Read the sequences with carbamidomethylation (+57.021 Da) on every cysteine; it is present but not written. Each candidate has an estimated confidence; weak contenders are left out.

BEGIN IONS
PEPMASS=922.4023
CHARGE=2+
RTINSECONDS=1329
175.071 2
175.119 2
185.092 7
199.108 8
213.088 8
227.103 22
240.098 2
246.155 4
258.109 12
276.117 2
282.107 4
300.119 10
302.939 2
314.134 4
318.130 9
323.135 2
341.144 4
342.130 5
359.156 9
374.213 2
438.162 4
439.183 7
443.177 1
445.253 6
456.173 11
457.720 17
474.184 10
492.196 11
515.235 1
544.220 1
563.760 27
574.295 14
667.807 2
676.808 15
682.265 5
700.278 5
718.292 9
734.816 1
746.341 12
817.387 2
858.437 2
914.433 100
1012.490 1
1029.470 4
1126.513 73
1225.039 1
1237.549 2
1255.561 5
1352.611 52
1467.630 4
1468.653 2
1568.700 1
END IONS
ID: SSTTDPEPDPAGDEAQAR
Estimated probability: 0.99
Competing matches: none
Modified residues: none
Calculated mass: 1842.7868 Da
Precursor error: +1.8 ppm
Share of listed intensity explained: 93%
Species: Frankia alni
Measured neutral mass: 1842.790 Da
Peak labels: {"y_9": 914.433, "y_11": 1126.513, "y_13": 1352.611, "y_11(2+)": 563.760, "internal PE": 227.103, "y_9(2+)": 457.720, "y_13(2+)": 676.808, "y_5": 574.295, "y_7": 746.341, "b_3-H2O": 258.109, "b_5": 492.196, "internal TTD-H2O": 300.119, "b_5-H2O": 474.184, "b_4-H2O": 359.156, "internal TTD": 318.130, "b_7": 718.292, "internal PE-CO": 199.108, "internal DP": 213.088, "internal DPEP": 439.183, "internal DP-CO": 185.092, "y_4": 445.253, "internal DPE": 342.130, "y_12": 1255.561, "b_7-H2O": 700.278, "y_2": 246.155, "internal DPAG": 341.144, "y_10": 1029.470, "internal TDP": 314.134, "y_14": 1467.630, "y_1": 175.119, "y_8": 817.387, "b_2": 175.071, "y_13-H2O(2+)": 667.807, "b_3": 276.117, "y_3": 374.213, "y_12-H2O": 1237.549, "y_15": 1568.700, "internal TDPE": 443.177, "y_10(2+)": 515.235}

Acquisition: Origin (species): Frankia alni ACN14a. Sample details: strain: ACN14a. Peptides were produced with trypsin as the protease. Acquired on Q Exactive.